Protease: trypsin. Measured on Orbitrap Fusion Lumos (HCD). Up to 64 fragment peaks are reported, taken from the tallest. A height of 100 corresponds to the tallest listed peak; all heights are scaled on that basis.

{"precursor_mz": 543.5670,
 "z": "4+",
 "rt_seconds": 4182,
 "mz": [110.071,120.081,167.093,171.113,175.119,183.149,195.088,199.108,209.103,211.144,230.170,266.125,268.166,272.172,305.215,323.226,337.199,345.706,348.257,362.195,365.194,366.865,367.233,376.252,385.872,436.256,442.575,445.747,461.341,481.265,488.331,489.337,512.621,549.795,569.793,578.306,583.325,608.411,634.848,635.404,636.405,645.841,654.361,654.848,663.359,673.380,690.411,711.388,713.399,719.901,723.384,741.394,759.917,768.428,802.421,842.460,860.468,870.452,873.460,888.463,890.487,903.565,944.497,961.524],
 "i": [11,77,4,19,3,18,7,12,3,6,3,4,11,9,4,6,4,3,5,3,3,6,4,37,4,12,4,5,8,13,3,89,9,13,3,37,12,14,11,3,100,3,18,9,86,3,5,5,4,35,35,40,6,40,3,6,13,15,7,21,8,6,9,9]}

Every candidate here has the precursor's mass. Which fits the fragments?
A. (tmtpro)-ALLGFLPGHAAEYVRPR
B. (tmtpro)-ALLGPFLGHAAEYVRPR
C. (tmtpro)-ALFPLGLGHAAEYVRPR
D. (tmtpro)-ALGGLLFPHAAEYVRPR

C, namely (tmtpro)-ALFPLGLGHAAEYVRPR.

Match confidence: firm
Peak assignments:
175.119  y1
272.172  y2
690.411  y5
345.706  y5²⁺
890.487  y7
445.747  y7²⁺
961.524  y8
481.265  y8²⁺
549.795  y9²⁺
366.865  y9³⁺
578.306  y10²⁺
385.872  y10³⁺
634.848  y11²⁺
663.359  y12²⁺
442.575  y12³⁺
719.901  y13²⁺
768.428  y14²⁺
512.621  y14³⁺
376.252  b1
489.337  b2
636.405  b3
903.565  b6
673.380  y5-NH3
802.421  y6-NH3
873.460  y7-NH3
944.497  y8-NH3
569.793  y10-NH3²⁺
654.848  y12-NH3²⁺
711.388  y13-NH3²⁺
759.917  y14-NH3²⁺
348.257  a1
461.341  a2
608.411  a3
167.093  int GH-CO
171.113  int LG
183.149  int PL-CO
195.088  int GH
209.103  int HA
211.144  int PL
266.125  int GHA
268.166  int PLG
365.194  int GLGH
110.071  imm H
120.081  imm F
305.215  cleaved tag